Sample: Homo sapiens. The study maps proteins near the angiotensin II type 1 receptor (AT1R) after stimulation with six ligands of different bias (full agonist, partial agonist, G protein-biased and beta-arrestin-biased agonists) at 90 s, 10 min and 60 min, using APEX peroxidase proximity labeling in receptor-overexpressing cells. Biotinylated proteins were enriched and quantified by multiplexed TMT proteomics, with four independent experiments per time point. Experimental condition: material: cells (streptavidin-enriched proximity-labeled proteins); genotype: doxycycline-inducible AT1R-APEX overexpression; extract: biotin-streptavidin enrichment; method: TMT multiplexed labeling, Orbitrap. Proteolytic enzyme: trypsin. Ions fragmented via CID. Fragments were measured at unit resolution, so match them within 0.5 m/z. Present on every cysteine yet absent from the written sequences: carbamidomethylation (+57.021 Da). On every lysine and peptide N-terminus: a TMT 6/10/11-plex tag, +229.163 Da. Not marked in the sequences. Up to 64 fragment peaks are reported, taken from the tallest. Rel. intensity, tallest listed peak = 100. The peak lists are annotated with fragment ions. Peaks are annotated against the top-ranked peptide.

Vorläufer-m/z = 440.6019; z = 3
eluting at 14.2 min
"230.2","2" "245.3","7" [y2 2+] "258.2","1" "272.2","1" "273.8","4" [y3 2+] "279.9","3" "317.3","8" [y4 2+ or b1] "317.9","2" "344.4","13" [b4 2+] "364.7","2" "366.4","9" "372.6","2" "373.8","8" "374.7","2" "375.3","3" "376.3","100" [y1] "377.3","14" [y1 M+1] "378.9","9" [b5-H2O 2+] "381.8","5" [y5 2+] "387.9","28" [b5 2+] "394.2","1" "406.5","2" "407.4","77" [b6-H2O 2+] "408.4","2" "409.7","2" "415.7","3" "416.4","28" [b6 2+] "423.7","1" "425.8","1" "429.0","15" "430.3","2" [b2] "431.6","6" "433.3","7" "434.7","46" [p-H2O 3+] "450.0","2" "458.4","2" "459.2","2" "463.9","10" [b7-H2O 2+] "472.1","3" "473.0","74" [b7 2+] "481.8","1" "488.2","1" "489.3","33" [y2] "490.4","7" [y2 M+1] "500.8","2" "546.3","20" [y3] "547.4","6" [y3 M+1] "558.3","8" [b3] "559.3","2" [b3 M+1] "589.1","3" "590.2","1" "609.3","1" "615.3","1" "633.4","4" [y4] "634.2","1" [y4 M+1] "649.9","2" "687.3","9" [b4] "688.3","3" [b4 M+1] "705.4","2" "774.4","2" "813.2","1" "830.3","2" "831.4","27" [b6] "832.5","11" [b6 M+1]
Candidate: SLQESGLK
Confidence: almost certain
Other possibilities: none
Modified residues: only the fixed ones
Calculated monoisotopic mass: 1318.7862 Da
Precursor mass error: -1.8 ppm
Backbone bonds with an ion: 6 of 7
Observed mass: 1318.784 Da
Peptide ends: one end was not made by the enzyme
Order not fixed by the main ion series: S1-L2